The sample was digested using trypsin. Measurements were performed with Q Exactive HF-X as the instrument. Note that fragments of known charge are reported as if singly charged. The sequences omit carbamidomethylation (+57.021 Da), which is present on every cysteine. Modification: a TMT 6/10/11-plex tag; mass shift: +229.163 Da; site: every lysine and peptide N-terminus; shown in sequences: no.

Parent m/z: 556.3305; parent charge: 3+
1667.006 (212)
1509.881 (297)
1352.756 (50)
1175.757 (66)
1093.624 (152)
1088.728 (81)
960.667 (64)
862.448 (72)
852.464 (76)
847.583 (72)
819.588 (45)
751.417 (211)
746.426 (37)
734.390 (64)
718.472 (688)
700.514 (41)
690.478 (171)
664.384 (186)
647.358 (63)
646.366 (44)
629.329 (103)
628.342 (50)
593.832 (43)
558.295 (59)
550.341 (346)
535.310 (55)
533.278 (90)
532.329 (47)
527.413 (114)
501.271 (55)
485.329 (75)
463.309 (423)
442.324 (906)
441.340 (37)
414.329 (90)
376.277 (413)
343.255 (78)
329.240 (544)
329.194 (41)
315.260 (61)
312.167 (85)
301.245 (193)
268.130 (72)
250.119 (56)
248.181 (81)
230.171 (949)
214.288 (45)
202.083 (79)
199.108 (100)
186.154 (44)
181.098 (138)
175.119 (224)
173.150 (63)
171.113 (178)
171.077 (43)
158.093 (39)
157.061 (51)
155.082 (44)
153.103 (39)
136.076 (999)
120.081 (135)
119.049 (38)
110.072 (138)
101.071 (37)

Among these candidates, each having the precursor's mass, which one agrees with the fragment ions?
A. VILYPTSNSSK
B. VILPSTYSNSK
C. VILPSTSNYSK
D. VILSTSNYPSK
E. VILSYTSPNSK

Option: A; peptide: VILYPTSNSSK.

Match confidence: 99%
Fragment assignments: 136.08 imm Y | 171.11 int(PT-CO) | 181.10 int(PT-H2O) | 199.11 int(PT) | 202.08 int(SN) | 230.17 intact tag | 301.25 a1 | 329.24 b1 | 376.28 y1 | 414.33 a2 | 442.32 b2 | 463.31 y2 | 527.41 a3 | 532.33 y3-H2O | 550.34 y3 | 647.36 y4-NH3 | 664.38 y4 | 690.48 a4 | 718.47 b4 | 734.39 y5-NH3 | 751.42 y5 | 852.46 y6